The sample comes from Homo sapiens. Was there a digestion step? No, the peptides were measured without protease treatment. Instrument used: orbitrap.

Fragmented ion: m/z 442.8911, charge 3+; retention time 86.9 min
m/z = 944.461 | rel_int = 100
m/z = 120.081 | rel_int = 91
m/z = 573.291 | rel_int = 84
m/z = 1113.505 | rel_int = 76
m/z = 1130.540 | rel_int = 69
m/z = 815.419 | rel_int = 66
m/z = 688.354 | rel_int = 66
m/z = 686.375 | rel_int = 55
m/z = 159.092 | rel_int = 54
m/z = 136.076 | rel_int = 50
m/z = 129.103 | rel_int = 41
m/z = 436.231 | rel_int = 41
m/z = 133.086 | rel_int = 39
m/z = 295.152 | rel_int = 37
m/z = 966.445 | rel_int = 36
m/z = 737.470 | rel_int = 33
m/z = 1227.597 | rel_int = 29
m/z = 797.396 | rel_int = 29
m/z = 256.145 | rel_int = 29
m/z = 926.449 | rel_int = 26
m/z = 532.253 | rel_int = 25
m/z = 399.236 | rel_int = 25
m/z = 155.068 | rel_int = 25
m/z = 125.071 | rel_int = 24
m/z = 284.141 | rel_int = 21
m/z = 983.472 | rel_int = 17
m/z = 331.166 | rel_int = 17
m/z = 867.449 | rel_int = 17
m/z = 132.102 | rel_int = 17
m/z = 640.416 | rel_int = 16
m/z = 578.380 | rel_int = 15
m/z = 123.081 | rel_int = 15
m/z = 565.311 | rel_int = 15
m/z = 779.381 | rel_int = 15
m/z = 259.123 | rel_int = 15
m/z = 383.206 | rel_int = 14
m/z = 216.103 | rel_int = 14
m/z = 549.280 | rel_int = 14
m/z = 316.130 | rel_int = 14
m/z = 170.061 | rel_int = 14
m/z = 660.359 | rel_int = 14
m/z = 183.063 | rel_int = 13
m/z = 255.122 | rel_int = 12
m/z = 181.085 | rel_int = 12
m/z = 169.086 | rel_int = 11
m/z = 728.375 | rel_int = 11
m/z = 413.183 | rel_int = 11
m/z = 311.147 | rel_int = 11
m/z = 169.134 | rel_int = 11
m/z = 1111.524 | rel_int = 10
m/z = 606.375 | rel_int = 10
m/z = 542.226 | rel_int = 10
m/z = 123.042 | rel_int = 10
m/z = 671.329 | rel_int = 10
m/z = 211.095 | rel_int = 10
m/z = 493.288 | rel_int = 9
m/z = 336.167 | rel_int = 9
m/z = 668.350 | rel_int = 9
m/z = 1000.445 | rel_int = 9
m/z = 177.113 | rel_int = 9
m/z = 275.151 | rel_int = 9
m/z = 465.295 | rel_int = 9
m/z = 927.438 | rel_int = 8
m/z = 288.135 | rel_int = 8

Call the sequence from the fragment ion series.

Precursor m/z = 442.8911, charge = 3+, neutral mass = 1325.651 Da.

The y ladder begins at 19.018 (water plus a proton) and is read from the C-terminus:
y(n) 436.231: +417.213 = unidentified residues
y(n) 573.291: +137.060 = H
y(n) 686.375: +113.084 = L/I
y(n) 815.419: +129.044 = E
y(n) 944.461: +129.042 = E
y(n) 1130.540: +186.079 = W
y(n) 1227.597: +97.057 = P
Difference between MH+ and the last y ion: 99.06 = V

From these steps alone: VPWEELH{417.213}. Read L as L or I.

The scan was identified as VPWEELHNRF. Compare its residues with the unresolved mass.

417.213 Da is NRF, whose residues add up to 417.212.
Its calculated mass is 1325.652 Da, and the precursor gives 1325.651.

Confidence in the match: confident, 99%
Identified fragments:
- 944.46: y7
- 120.08: imm. F
- 573.29: y4
- 1113.51: y8-NH3
- 1130.54: y8
- 815.42: y6
- 686.38: y5
- 159.09: imm. W
- 436.23: y3
- 1227.60: y9
- 256.15: int PW-CO
- 926.45: y7-H2O
- 284.14: int PW
- 383.21: b3
- 316.13: int WE
- 413.18: int PWE
- 169.13: a2
- 542.23: int PWEE
- 927.44: y7-NH3
- 288.14: int WE-CO